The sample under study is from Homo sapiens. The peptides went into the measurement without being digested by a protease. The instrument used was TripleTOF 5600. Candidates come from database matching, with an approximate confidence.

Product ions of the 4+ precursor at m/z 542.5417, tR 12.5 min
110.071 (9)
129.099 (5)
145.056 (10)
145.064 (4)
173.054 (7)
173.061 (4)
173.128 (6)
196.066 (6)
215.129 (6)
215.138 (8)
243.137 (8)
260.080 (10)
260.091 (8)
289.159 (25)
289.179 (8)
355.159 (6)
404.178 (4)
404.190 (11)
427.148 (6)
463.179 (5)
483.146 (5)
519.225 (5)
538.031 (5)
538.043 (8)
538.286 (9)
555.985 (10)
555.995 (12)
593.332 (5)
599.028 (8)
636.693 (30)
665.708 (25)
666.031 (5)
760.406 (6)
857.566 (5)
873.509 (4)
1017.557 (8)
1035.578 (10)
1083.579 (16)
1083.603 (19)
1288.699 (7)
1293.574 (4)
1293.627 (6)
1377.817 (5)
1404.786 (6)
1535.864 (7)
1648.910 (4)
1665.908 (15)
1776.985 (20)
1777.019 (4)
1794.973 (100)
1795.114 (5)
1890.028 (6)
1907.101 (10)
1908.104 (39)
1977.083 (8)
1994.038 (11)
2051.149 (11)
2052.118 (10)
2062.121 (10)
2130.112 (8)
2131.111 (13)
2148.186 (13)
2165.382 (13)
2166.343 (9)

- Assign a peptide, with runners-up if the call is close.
  DGSLELMVHRRLLKDDGRG (0.99)

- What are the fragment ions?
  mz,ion
110.071,imm. H
145.064,a2+
173.054,b2+
215.138,int(LE-CO)
243.137,int(LE)
260.091,b3+
289.159,y3+
355.159,b4-H2O+
404.190,y4+
519.225,y5+
538.043,precursor-H2O++++
538.286,precursor-NH3++++
555.985,y14+++
593.332,y10++
636.693,y16+++
665.708,y17+++
666.031,y17+++ M+1
760.406,y7+
873.509,y8+
1017.557,y18-H2O++
1404.786,y12-NH3+
1535.864,y13-NH3+
1648.910,b14+
1665.908,y14+
1776.985,y15-H2O+
1794.973,y15+
1890.028,y16-H2O+
1908.104,y16+
1977.083,y17-H2O+
2052.118,y18+

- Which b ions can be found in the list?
  b2, b3 and b14.

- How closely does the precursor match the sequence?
  The computed m/z is 542.5405; the error is therefore +2.3 ppm.